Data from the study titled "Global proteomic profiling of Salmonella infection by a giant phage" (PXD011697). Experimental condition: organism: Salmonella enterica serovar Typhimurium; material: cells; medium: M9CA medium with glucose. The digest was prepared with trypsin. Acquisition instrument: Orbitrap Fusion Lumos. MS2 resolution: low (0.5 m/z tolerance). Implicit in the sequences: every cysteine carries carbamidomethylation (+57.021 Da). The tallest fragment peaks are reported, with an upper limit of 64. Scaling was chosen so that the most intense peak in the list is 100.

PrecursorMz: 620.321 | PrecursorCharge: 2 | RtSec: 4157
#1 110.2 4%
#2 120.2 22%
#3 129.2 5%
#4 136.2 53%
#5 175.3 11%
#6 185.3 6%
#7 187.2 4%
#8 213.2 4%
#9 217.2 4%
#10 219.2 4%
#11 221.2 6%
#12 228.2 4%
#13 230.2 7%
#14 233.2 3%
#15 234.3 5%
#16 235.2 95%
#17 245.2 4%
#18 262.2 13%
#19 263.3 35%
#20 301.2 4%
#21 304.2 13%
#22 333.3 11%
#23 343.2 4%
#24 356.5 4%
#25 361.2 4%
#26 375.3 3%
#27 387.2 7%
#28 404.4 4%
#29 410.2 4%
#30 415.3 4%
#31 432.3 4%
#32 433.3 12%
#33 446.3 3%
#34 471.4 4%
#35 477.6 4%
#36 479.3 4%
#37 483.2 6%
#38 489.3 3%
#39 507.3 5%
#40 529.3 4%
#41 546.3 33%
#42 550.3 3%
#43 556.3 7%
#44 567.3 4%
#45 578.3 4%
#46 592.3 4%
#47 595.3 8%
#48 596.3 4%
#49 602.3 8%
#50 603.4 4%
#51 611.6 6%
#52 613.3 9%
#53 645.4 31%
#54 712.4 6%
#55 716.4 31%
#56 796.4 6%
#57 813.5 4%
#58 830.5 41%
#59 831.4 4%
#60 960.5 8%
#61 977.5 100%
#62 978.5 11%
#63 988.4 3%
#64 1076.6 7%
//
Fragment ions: y8 (977.5); a2 (235.2); y7 (830.5); b2 (263.3); y4 (546.3); y6 (716.4); y5 (645.4); imm. F (120.2); y2 (304.2); y3 (433.3); y8 iso1 (978.5); y1 (175.3); y8-NH3 (960.5); b5 (595.3); y9 (1076.6); b4-NH3 (507.3); y3-H2O (415.3); b3 (410.2); b5 iso1 (596.3); b2-H2O (245.2); y7-NH3 (813.5); y4-NH3 (529.3); b5-NH3 (578.3); y7 iso1 (831.4); y8++ (489.3)
Suggested sequence: YVFNAVLEER
Assignment confidence: 0.99
PTMs: none
Backbone bonds with an ion: 9 of 9
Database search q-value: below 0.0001
Measured neutral mass: 1238.627 Da
Stretches of unproven order: none